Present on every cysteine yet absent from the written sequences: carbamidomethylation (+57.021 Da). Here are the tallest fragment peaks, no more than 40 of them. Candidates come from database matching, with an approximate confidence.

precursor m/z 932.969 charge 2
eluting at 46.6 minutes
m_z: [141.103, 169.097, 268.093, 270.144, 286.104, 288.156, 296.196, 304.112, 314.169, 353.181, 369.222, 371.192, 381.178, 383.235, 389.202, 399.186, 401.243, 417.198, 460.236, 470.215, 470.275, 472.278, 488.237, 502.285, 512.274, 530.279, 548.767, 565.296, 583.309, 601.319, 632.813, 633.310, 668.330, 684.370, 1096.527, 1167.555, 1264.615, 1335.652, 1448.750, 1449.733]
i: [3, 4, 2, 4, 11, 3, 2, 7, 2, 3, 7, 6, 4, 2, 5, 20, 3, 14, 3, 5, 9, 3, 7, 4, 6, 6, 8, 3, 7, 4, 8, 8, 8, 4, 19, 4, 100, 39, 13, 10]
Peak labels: 369.222 = y3, 470.275 = y4, 684.370 = y6, 1096.527 = y10, 548.767 = y10 2+, 1167.555 = y11, 1264.615 = y12, 632.813 = y12 2+, 1335.652 = y13, 668.330 = y13 2+, 1448.750 = y14, 304.112 = b3, 417.198 = b4, 530.279 = b5, 601.319 = b6, 286.104 = b3-H2O, 399.186 = b4-H2O, 512.274 = b5-H2O, 583.309 = b6-H2O, 389.202 = a4, 502.285 = a5, 141.103 = int. AP-CO, 169.097 = int. AP, 270.144 = int. SSI-H2O, 288.156 = int. SSI, 633.310 = y12 2+ M+1
Match: ESSIIAPAPAEDVDTPPR [99%]
Mods: none | Share of listed intensity explained: 86% | Cleavages seen: 9 of 17 | Protein match: Histone-lysine N-methyltransferase EZH2 (EZH2, Q15910) | Position in protein: 473-490 | Organism: Homo sapiens | Observed mass: 1863.923 Da | Residues whose order the peaks leave open: E1-S3, P9-D12, V13-D14, P16-R18

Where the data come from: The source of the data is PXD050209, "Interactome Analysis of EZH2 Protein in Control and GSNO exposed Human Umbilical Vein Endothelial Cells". Organism of origin: Homo sapiens. Conditions of this sample: strain: HUVEC; material: endothelial cell lysate; extract: EZH2 immunoprecipitate; treatment: GSNO; dose: 100 µM. Cleavage enzyme: trypsin. Setup: Orbitrap Exploris 240, HCD.